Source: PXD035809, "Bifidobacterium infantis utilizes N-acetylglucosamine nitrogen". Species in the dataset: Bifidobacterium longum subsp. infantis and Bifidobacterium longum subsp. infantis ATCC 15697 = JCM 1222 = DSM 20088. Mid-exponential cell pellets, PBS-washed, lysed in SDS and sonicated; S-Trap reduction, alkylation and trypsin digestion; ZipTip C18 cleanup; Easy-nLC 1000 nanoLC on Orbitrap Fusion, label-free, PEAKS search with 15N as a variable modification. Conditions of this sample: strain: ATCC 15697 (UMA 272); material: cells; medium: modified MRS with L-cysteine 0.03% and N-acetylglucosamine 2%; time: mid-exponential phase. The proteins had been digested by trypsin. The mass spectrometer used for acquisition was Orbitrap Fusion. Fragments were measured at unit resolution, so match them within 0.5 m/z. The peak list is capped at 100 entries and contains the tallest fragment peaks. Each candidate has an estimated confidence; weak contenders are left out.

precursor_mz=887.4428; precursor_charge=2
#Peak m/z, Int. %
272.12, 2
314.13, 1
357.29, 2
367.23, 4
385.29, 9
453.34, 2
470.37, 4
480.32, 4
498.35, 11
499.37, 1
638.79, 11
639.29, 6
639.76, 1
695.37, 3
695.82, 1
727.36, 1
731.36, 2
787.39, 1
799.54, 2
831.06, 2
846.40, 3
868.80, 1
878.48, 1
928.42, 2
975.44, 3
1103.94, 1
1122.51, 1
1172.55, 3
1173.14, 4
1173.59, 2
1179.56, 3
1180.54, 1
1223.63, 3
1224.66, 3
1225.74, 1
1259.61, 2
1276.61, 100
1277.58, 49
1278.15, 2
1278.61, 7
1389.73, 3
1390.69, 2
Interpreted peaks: b4-H2O 367.23, b4 385.29, a5 470.37, b5-H2O 480.32, b5 498.35, b5+i 499.37, y11^2 638.79, y12^2 695.37, y6 731.36, b8 799.54, y7 846.40, y8 975.44, y10 1179.56, y10+i 1180.54, y11 1276.61, y11+i 1277.58, y12 1389.73, y12+i 1390.69
Assignment: ISLAIPGFEDQENNAR
Assignment confidence: secure, 99%
Formula: C76H120N22O27; Intensity explained: 81%; Bonds covered: 6 of 15; Protein's organism: Bifidobacterium longum; Precursor neutral mass: 1772.871 Da; Residues whose order the peaks leave open: I1-A4, G7-F8, Q11-R16